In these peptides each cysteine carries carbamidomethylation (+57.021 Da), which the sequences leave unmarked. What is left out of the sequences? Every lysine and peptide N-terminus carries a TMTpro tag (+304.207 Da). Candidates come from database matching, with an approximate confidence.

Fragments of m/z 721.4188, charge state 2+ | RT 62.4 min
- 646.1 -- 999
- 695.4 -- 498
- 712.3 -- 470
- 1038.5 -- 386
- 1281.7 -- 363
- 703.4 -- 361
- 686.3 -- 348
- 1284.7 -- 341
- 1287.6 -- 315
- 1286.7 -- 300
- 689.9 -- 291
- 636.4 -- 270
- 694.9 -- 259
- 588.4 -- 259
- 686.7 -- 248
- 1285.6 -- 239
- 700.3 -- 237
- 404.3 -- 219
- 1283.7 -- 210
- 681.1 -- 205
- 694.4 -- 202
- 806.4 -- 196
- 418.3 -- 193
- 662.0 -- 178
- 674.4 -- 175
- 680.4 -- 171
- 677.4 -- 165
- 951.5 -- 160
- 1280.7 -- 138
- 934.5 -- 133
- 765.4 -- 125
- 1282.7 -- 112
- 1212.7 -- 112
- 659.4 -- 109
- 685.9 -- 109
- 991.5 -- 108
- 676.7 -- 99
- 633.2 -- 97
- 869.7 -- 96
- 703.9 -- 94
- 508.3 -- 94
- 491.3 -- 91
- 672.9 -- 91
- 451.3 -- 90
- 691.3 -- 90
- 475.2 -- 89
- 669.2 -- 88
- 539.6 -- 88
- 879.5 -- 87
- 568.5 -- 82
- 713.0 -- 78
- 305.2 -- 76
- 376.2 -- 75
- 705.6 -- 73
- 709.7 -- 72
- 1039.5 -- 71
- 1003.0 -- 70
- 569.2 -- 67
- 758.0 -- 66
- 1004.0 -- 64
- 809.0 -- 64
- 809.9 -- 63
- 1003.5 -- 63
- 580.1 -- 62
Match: VSWEGAGK - 0.99
PTMs: only the fixed ones
Bond coverage: 6 of 7
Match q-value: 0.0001
Taxon: Streptomyces formicae
Measured neutral mass: 1440.823 Da
Order taken from the database: G5-A6
Interpreted peaks:
ion	m/z
y1	451.3
y2	508.3
y4	636.4
y5	765.4
y6	951.5
y7	1038.5
b1	404.3
b2	491.3
b3	677.4
b4	806.4
b6	934.5
b7	991.5
b3-H2O	659.4
a1	376.2
p-H2O^2	712.3
y7 isotope	1039.5

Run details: Sample origin: Streptomyces formicae. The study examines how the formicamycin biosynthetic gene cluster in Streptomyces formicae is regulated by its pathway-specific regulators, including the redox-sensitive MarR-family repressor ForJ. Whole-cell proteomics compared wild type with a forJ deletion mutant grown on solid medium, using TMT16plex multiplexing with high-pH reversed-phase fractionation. Sample details: material: whole-cell biomass; medium: SFM agar; time: 5 days growth. Enzymatic digestion was performed using trypsin. Fragmentation by CID; spectra measured on Orbitrap Eclipse. MS2 resolution: low (0.5 m/z tolerance).